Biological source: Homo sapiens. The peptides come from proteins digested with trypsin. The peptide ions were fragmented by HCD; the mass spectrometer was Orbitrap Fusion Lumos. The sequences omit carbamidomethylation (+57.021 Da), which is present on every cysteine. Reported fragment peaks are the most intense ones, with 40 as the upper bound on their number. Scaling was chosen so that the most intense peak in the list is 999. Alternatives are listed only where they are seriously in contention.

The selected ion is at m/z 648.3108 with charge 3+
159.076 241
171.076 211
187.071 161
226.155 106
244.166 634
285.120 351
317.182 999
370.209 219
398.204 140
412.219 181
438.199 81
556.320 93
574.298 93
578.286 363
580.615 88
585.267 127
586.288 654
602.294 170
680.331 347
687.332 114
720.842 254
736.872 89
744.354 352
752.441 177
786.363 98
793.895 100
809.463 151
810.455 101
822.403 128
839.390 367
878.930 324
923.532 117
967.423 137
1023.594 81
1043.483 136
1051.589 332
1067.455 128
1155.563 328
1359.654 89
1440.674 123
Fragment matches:
317.182  y3
687.332  y7
744.354  y8
1155.563  y12
578.286  y12++
1359.654  y14
680.331  y14++
736.872  y15++
793.895  y16++
822.403  y17++
878.930  y18++
586.288  y18+++
187.071  b2
159.076  a2
171.076  int P(+15.99)G
285.120  int P(+15.99)GN
398.204  int P(+15.99)GNI
412.219  int P(+15.99)GP(+15.99)K
602.294  int P(+15.99)GNIGF
Candidate sequences:
1. GEP(+15.99)GNIGFP(+15.99)GP(+15.99)KGPTGDP(+15.99)GK - 40%
Neutral mass: 1941.911 Da